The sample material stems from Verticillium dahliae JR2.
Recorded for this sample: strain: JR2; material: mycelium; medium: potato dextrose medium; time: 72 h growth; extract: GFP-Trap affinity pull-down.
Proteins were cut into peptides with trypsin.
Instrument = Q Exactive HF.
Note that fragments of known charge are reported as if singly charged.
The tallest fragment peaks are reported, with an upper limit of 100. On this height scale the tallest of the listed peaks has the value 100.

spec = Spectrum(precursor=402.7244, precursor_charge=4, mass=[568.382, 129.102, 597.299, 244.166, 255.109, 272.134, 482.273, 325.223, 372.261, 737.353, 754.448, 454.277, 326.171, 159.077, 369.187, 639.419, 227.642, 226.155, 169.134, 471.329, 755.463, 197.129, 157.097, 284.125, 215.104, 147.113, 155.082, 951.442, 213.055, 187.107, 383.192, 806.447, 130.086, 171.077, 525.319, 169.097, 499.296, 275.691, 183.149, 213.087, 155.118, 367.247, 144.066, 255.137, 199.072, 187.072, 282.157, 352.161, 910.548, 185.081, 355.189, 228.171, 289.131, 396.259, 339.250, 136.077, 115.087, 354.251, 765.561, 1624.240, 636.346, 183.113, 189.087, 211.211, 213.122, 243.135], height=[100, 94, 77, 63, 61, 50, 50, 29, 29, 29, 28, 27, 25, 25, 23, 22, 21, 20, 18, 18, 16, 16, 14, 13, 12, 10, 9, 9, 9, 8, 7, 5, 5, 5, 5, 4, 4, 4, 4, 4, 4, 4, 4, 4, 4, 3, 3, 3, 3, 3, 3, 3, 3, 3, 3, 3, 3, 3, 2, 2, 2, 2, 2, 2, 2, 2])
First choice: DRPLDTGVDAPVKPK, probability 0.99
Share of listed intensity explained: 86%
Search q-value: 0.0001
Protein match: Plasma membrane ATPase (BJF96_g5017, A0A2J8C3N6)
Protein's organism: Verticillium dahliae
Stretches of unproven order: D1-R2, T6-V8
Fragment matches: y1-H2O (129.102), y1-NH3 (130.086), y1 (147.113), int GV (157.097), int TG (159.077), int AP (169.097), int PV-CO (169.134), int DA (187.072), int VD-CO (187.107), int PV (197.129), int VD (215.104), y2-H2O (226.155), int VK (228.171), y2 (244.166), b2-NH3 (255.109), b2 (272.134), int DAP (284.125), int PVK (325.223), int PLD (326.171), b3-NH3 (352.161), y3-H2O (354.251), int RPL (367.247), b3 (369.187), y3 (372.261), int VDAP (383.192), int APVK (396.259), a4 (454.277), y4 (471.329), b4 (482.273), y5 (568.382), b5 (597.299), y6 (639.419), b7-H2O (737.353), y7 (754.448)